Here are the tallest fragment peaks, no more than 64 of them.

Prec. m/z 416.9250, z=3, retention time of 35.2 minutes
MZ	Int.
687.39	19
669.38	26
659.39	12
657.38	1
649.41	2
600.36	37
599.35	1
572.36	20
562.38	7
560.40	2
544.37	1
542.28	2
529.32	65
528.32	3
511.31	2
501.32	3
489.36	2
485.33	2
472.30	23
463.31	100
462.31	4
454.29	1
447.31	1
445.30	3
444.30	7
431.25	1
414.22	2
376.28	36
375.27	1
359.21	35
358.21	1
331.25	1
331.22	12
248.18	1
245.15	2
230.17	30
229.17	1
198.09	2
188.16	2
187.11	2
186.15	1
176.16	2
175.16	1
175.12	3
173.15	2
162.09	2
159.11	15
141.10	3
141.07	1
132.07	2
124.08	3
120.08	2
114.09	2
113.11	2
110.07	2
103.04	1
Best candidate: [+229.1629]-ELGASVSK[+229.1629] (0.99)
Mods: a TMT 6/10/11-plex tag on the N-terminus and a TMT 6/10/11-plex tag on K8; Chemical formula: C49[13C]8H99N11[15N]2O17; Mass error: +3.3 ppm; Cleavages seen: 7 of 7; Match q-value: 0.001; Protein's organism: Mus musculus; Precursor neutral mass: 1247.753 Da; Stretches of unproven order: none
Explained peaks: {"y1": 376.28, "y2": 463.31, "y3": 562.38, "y4": 649.41, "b1": 359.21, "b2": 472.30, "b3": 529.32, "b4": 600.36, "b5": 687.39, "y2-18": 445.30, "y3-18": 544.37, "b2-18": 454.29, "b3-18": 511.31, "b5-18": 669.38, "a1": 331.22, "a2": 444.30, "a3": 501.32, "a4": 572.36, "a5": 659.39, "internal SV-28": 159.11, "internal SV": 187.11, "cleaved tag": 230.17}

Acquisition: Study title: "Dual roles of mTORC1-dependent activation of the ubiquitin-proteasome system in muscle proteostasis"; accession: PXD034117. Source organism: Mus musculus. Conditions of this sample: material: skeletal muscle. Enzyme used for proteolysis: trypsin. These spectra were measured on Q Exactive HF.